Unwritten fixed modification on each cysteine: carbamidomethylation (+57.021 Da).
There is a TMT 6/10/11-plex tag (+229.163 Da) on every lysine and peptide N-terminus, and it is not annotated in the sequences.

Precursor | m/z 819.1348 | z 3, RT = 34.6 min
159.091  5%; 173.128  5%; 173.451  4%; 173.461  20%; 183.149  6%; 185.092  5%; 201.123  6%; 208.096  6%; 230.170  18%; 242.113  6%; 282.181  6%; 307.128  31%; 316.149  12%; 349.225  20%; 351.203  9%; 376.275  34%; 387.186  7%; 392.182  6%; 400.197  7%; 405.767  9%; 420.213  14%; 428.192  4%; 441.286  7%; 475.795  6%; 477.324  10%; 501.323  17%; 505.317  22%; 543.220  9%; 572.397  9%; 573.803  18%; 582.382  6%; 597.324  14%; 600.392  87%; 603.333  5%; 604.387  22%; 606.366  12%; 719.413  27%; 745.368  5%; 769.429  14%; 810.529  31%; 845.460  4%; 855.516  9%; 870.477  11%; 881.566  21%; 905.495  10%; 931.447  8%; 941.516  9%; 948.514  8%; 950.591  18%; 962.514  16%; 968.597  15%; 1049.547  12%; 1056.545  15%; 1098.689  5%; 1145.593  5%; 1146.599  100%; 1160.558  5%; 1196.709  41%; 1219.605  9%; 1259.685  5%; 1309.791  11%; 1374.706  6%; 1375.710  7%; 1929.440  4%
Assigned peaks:
376.275: y1 +K
505.317: y2 +E
604.387: y3 +V
719.413: y4 +D
905.495: y5 +W
962.514: y6 +G
1049.547: y7 +S
1146.599: y8 +P
573.803: y8++
1259.685: y9 +I
1374.706: y10 +D
501.323: b3 +GLT
600.392: b4 +V
810.529: b6 +PI
881.566: b7 +A
968.597: b8 +S
1196.709: b10 +ID
1309.791: b11 +I
351.203: y4-H2O++
582.382: b4-H2O
950.591: b8-H2O
572.397: a4
173.128: int. TV-CO
185.092: int. PS
201.123: int. TV
242.113: int. PSG
282.181: int. PIA
316.149: int. SID
387.186: int. ASID
428.192: int. PSGW
543.220: int. PSGWD
597.324: int. PIASID
159.091: imm(W)
230.170: tag ion
1375.710: y10 iso1
Match: GLTVPIASIDIPSGWDVEK 0.99
Chemical formula: C107[13C]8H185N23[15N]2O33; Theoretical neutral mass: 2454.3776 Da; Mass error: +2.0 ppm; Share of listed intensity explained: 70%; Source protein: NAD(P)H-hydrate epimerase (NAXE, Q8NCW5); Species: Homo sapiens; Precursor neutral mass: 2454.383 Da; Order not shown by the fragments: G1-T3, P5-I6

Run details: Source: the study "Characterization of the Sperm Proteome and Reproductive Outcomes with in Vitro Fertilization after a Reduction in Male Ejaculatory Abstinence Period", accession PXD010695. Organism(s): Homo sapiens. Sample details: material: sperm from semen; clinical group: normal. Proteins were proteolysed with trypsin. Acquisition: HCD on Orbitrap Fusion.